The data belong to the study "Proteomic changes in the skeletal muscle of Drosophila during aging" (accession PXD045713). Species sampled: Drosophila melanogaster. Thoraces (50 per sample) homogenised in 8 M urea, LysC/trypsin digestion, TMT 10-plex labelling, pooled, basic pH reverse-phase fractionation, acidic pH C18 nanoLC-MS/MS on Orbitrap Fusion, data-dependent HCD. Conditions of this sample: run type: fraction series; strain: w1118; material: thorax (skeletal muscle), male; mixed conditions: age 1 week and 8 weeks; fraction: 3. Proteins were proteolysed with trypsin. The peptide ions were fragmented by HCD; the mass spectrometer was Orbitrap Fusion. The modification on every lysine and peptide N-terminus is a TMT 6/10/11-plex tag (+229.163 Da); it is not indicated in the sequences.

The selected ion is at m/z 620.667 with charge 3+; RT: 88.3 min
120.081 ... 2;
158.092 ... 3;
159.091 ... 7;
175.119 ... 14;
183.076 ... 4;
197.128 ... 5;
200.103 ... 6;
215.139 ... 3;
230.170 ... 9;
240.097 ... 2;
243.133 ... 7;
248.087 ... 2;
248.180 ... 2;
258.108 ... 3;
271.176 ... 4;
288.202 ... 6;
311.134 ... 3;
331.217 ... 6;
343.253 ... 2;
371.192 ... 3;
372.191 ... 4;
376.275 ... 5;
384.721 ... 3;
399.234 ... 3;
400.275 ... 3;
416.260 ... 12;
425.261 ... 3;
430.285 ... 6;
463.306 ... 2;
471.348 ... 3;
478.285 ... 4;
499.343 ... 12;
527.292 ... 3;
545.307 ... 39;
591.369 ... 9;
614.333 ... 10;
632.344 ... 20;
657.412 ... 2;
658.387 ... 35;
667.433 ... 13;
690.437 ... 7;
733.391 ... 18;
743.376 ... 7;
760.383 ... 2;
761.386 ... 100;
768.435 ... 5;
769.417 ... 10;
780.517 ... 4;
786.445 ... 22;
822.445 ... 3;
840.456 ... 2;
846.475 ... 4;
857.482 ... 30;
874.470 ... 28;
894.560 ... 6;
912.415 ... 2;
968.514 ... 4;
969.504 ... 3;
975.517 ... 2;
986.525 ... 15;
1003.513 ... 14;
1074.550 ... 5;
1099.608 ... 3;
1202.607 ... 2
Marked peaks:
m/z 175.119: y1 +R
m/z 288.202: y2 +L
m/z 416.260: y3 +Q
m/z 658.387: y5 +IE
m/z 786.445: y6 +Q
m/z 857.482: y7 +A
m/z 986.525: y8 +E
m/z 1099.608: y9 +L
m/z 331.217: b1 +T
m/z 430.285: b2 +V
m/z 545.307: b3 +D
m/z 632.344: b4 +S
m/z 761.386: b5 +E
m/z 874.470: b6 +L
m/z 1003.513: b7 +E
m/z 1074.550: b8 +A
m/z 1202.607: b9 +Q
m/z 158.092: y1-NH3
m/z 271.176: y2-NH3
m/z 399.234: y3-NH3
m/z 527.292: y4-H2O
m/z 768.435: y6-H2O
m/z 769.417: y6-NH3
m/z 384.721: y6-H2O 2+
m/z 840.456: y7-NH3
m/z 968.514: y8-H2O
m/z 969.504: y8-NH3
m/z 614.333: b4-H2O
m/z 743.376: b5-H2O
m/z 733.391: a5
m/z 846.475: a6
m/z 975.517: a7
m/z 200.103: AQ internal
m/z 215.139: EL-CO internal
m/z 240.097: EQ-H2O internal
m/z 243.133: EL internal
m/z 258.108: EQ internal
m/z 371.192: QIE internal
m/z 230.170: tag ion
Top candidate: TVDSELEAQIEQLR
ID confidence: 0.99
Modifications: only the fixed ones
Backbone bonds with an ion: 12 of 13
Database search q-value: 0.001
Protein's organism: Drosophila melanogaster
Precursor neutral mass: 1858.979 Da